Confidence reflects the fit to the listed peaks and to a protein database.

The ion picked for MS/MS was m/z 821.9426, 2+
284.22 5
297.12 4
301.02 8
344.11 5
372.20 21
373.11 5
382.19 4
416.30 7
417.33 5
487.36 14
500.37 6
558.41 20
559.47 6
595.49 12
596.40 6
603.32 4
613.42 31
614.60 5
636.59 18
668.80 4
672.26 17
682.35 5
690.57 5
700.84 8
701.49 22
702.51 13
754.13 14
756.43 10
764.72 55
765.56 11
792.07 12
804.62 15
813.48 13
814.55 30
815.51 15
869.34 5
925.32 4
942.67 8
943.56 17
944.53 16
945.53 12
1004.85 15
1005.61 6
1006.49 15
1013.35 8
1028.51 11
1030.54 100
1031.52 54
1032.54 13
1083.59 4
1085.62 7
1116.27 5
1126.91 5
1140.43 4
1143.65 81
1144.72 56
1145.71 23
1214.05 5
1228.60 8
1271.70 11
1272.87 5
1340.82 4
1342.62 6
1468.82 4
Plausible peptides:
1. DANAKLSELE[+14.0157]AALQR - probable
Modifications: methylation on E10
Elemental formula: C69H119N21O25
Monoisotopic mass: 1641.8686 Da
Precursor mass error: +1.2 ppm
Protein match: Keratin, type II cytoskeletal 8 (KRT8, P05787)
Protein positions: 348-362
Observed mass: 1641.871 Da
Peak assignments:
y3 416.30
y4 487.36
y5 558.41
y6 701.49
y7 814.55
y8 943.56
y9 1030.54
y10 1143.65
y11 1271.70
y11 2+ 636.59
y12 2+ 672.26
y14 2+ 764.72
b3 301.02
b4 372.20
b5 500.37
b6 613.42
b9 942.67
b10 1085.62
b13 1340.82
b14 1468.82
b3-NH3 284.22
b6-H2O 595.49
b7-H2O 682.35
a4 344.11
b4 M+1 373.11
y5 M+1 559.47
b6 M+1 614.60
y7 M+1 815.51
y9 M+1 1031.52
y10 M+1 1144.72
y11 M+1 1272.87

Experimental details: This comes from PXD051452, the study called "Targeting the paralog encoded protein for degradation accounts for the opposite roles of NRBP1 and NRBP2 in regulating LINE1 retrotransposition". The specimen is from Homo sapiens. Experimental condition: strain: MCF-7; material: cells; extract: immunoprecipitate, in-gel trypsin digest. Protease for the digest: trypsin. The fragment scans are low resolution (about ±0.5 m/z).